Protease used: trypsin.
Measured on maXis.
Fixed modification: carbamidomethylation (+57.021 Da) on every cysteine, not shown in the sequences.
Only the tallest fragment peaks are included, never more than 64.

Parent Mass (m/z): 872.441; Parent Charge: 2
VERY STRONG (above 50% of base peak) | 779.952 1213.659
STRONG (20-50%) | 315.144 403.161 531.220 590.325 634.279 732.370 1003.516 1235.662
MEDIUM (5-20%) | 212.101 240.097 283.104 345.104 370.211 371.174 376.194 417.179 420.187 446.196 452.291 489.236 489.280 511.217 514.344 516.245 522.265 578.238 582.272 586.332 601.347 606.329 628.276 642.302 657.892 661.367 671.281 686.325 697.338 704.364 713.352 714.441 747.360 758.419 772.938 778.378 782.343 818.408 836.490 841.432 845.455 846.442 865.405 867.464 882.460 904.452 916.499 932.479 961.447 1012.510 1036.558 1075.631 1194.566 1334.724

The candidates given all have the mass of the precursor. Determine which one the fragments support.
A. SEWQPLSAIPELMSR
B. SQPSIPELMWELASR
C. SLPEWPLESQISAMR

A - SEWQPLSAIPELMSR.

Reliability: 99%
Fragment matches: b(3) 403.161, b(4) 531.220, b(5) 628.276, y(6) 732.370, y(7) 845.455, y(8) 916.499, y(9) 1003.516, b(9) 1012.510, y(11) 1213.659